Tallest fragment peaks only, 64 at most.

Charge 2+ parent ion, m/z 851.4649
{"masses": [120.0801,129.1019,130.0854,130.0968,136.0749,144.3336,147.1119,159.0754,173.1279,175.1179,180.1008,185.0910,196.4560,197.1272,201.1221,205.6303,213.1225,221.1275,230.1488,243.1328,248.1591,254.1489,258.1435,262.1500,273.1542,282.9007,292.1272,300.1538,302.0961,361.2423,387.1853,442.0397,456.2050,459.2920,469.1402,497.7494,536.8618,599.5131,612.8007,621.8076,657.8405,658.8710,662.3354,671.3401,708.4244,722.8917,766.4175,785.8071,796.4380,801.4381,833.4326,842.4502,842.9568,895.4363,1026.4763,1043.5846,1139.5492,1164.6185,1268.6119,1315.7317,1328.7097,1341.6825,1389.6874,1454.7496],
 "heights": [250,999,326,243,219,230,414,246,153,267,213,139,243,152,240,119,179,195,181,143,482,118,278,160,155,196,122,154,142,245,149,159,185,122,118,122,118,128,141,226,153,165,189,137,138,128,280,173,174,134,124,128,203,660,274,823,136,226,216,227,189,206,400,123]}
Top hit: TGVESGKPTHFTVLTK, probability 0.99
Modifications: none
Monoisotopic mass: 1700.9097 Da
Bond coverage: 9 of 15
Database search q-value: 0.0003
From protein: Filamin B (FLNB, A0A671XTP3)
Position in protein: 871-886
Residues whose order the peaks leave open: T1-G2, S5-K7, P8-H10, F11-T12
Peak labels: 147.11 [y1+]; 248.16 [y2+]; 361.24 [y3+]; 708.42 [y6+]; 1043.58 [y9+]; 1315.73 [y12+]; 722.89 [y13++]; 159.08 [b2+]; 258.14 [b3+]; 387.19 [b4+]; 497.75 [b10++]; 621.81 [b12++]; 1341.68 [b13+]; 671.34 [b13++]; 1454.75 [b14+]; 129.10 [y1-H2O+]; 130.09 [y1-NH3+]; 456.21 [b5-H2O+]; 612.80 [b12-H2O++]; 662.34 [b13-H2O++]; 230.15 [a3+]; 842.45 [parent-H2O++]; 273.15 [SGK internal]; 120.08 [Imm-F]; 842.96 [parent-H2O++ 13C]

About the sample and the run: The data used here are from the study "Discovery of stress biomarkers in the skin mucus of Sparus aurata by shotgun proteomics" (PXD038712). Sample source (organism): Sparus aurata. The sample: material: skin mucus; treatment: hypoxia. Peptides were produced with trypsin as the protease. Source instrument: Q Exactive.